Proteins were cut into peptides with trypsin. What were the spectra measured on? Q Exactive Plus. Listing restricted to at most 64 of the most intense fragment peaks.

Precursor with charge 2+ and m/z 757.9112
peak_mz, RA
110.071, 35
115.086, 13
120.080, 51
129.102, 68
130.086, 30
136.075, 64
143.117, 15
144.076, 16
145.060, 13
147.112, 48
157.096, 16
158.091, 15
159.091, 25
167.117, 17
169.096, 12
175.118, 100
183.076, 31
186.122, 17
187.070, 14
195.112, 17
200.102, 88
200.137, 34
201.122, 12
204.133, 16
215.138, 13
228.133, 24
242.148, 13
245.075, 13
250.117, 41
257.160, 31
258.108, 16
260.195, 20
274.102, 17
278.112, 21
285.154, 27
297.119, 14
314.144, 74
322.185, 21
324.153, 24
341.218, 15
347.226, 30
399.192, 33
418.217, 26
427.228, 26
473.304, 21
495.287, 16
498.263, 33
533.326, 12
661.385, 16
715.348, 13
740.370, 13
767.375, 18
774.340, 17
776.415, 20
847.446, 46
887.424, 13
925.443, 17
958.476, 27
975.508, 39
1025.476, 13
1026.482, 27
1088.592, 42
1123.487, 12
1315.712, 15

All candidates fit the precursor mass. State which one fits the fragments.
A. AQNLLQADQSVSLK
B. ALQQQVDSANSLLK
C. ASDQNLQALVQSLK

Candidate A: AQNLLQADQSVSLK.

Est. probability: 99%
What each peak is:
147.112,y1
260.195,y2
347.226,y3
533.326,y5
661.385,y6
776.415,y7
847.446,y8
975.508,y9
1088.592,y10
1315.712,y12
200.102,b2
314.144,b3
427.228,b4
129.102,y1-H2O
130.086,y1-NH3
958.476,y9-NH3
183.076,b2-NH3
297.119,b3-NH3
341.218,internal-NLL